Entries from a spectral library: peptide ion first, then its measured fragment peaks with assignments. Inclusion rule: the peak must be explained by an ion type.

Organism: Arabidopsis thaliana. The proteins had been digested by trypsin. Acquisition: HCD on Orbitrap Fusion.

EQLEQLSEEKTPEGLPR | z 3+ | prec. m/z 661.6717
668.374/1.00 <y6>
863.452/0.53 <y15^2+>
240.098/0.43 <b2-H2O>
806.912/0.40 <y14^2+>
621.823/0.37 <y11^2+>
258.109/0.34 <b2>
769.421/0.32 <y7>
353.182/0.32 <b3-H2O>
1242.620/0.30 <y11>
797.904/0.27 <y14-H2O^2+>
678.362/0.26 <y12^2+>
733.881/0.25 <y13-NH3^2+>
742.388/0.19 <y13^2+>
243.133/0.19 <internal-LE>
442.280/0.19 <y4>
897.516/0.18 <y8>
482.223/0.16 <b4-H2O>
371.192/0.15 <b3>
272.173/0.14 <y2>
How sure: 0.99